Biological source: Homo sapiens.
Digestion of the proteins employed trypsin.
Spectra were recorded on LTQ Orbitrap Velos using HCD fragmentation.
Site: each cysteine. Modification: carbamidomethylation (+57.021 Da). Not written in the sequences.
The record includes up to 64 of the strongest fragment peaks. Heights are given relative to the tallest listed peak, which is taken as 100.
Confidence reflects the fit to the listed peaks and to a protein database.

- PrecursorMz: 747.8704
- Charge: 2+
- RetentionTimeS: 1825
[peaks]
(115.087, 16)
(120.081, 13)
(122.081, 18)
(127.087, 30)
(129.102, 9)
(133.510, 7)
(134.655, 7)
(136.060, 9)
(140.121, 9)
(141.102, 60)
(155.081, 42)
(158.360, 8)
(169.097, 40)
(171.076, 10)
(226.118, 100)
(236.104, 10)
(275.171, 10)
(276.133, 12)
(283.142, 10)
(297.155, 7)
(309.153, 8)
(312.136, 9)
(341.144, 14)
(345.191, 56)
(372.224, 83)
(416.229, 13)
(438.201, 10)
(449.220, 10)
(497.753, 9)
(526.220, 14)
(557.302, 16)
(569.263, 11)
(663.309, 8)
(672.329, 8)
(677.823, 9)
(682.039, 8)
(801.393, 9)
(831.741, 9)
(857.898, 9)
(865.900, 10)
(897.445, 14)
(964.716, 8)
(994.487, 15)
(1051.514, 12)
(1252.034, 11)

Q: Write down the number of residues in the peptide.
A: 17 residues in total.

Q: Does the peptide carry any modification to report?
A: No, none to report.

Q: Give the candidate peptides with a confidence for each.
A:
* PAGFAGPPGADGQPGAK, probability 99%

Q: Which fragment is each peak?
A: {"imm F": 120.081, "int GP-CO": 127.087, "y(1)-H2O": 129.102, "a(2)": 141.102, "int GP": 155.081, "b(2)": 169.097, "b(3)": 226.118, "y(3)": 275.171, "int AGF": 276.133, "int GQP": 283.142, "int GPPG": 309.153, "int PGAD": 341.144, "y(4)": 372.224, "int PPGAD": 438.201, "y(10)^2": 449.220, "y(11)^2": 497.753, "int PGADGQ": 526.220, "y(6)": 557.302, "y(7)": 672.329, "y(10)": 897.445, "y(11)": 994.487, "y(12)": 1051.514}

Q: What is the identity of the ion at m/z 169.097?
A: The m/z 169.097 peak is b(2), meaning the first 2 residues (PA), charge 1+.